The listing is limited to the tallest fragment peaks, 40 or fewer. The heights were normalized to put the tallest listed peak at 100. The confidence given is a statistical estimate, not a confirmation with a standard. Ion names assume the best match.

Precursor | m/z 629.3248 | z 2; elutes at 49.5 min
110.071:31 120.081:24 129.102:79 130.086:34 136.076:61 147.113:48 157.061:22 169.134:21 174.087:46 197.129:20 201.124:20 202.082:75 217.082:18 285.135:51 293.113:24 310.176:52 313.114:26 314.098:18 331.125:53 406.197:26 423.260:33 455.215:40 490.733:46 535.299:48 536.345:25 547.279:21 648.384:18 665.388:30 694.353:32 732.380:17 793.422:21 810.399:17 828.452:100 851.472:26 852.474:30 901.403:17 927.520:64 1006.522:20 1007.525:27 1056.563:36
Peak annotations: 147.113 (y1), 310.176 (y2), 423.260 (y3), 536.345 (y4), 665.388 (y5), 828.452 (y6), 927.520 (y7), 1056.563 (y8), 202.082 (b2), 331.125 (b3), 129.102 (y1-H2O), 130.086 (y1-NH3), 313.114 (b3-H2O), 314.098 (b3-NH3), 174.087 (a2), 217.082 (internal-SE), 293.113 (internal-YE), 406.197 (internal-YEI), 136.076 (immonium Y)
Top candidate: NSEVYEIIYK 0.99
Calculated monoisotopic mass: 1256.6289 Da | Precursor mass error: +4.9 ppm | Share of listed intensity explained: 60% | Cleavages seen: 8 of 9 | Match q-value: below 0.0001 | Protein: Periplasmic phospholipid-binding protein (SMUL_0560, A0AA86DYW3) | Protein positions: 135-144 | Protein's organism: Sulfurospirillum multivorans | Measured neutral mass: 1256.635 Da

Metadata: Species in the dataset: Sulfurospirillum multivorans and Sulfurospirillum cavolei NBRC 109482. For digestion, trypsin was used. Instrument: Orbitrap Fusion (fragmentation by HCD).